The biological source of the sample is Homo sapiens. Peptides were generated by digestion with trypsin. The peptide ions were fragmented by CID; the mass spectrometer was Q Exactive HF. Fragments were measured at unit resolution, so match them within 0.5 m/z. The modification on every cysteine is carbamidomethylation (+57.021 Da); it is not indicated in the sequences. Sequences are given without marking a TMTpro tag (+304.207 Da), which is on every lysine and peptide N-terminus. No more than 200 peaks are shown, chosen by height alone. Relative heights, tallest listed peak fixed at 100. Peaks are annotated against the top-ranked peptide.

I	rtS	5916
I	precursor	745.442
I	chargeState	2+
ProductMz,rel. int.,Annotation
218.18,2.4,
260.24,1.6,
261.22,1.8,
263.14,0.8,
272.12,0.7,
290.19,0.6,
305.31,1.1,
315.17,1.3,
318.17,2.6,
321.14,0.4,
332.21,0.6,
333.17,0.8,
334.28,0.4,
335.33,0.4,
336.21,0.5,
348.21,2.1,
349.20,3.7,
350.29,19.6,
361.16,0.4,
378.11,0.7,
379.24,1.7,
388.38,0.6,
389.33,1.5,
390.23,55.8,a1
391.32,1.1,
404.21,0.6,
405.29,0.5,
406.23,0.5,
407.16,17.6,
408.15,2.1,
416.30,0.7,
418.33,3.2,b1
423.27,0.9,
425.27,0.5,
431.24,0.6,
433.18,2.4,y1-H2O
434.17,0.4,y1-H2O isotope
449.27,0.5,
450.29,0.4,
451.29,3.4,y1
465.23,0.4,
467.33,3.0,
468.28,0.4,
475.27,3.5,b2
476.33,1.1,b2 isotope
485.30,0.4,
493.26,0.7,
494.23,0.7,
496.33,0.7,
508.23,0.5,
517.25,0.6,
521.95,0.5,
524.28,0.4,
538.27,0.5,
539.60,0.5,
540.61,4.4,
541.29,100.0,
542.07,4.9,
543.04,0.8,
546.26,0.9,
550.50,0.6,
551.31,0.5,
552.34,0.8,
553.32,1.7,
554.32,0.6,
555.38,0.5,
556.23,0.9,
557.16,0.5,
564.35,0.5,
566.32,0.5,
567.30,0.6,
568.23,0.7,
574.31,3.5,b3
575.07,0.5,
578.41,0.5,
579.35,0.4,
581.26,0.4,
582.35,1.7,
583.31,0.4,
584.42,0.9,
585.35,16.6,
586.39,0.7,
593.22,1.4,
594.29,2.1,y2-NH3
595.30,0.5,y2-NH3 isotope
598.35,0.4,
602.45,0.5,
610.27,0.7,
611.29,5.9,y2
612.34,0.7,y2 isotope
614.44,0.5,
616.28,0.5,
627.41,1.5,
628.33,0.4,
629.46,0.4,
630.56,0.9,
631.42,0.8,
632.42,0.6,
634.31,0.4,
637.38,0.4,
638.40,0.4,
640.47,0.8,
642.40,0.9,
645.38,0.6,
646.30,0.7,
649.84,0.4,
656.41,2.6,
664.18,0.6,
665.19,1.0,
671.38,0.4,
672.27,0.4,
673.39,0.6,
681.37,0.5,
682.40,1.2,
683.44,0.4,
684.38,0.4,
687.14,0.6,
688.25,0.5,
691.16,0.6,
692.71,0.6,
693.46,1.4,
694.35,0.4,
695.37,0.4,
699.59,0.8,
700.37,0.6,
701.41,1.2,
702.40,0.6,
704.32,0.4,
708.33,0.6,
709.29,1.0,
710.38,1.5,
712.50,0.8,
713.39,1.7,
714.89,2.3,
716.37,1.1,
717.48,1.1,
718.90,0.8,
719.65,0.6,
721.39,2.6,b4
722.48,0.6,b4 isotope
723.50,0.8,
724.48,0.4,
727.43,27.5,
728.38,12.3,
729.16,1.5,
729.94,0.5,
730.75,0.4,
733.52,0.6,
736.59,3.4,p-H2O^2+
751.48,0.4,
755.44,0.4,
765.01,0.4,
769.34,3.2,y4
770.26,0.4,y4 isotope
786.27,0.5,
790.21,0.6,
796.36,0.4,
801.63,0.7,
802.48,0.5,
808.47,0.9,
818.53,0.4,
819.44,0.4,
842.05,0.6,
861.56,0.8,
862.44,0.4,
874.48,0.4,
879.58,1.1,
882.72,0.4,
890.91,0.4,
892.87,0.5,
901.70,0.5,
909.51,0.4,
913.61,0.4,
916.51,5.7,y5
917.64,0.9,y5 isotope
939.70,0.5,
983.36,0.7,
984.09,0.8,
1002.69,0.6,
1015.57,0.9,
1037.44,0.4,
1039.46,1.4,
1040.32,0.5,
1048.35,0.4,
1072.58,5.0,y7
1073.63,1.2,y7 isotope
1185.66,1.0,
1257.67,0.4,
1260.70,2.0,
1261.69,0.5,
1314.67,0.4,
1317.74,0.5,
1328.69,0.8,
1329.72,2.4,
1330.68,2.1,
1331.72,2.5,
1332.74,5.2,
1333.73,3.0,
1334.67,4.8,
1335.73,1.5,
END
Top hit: LGVFSACK
Confidence in the match: 99%
Elemental formula: C55[13C]14H114N12[15N]4O17S
Calculated monoisotopic mass: 1488.8620 Da
Share of listed intensity explained: 23%
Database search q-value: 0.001
Protein: Histone acetyltransferase KAT2A (KAT2A, Q92830)
Protein positions: 106-113
Species: Homo sapiens
Precursor neutral mass: 1488.869 Da
Residues the ladder does not order: S5-A6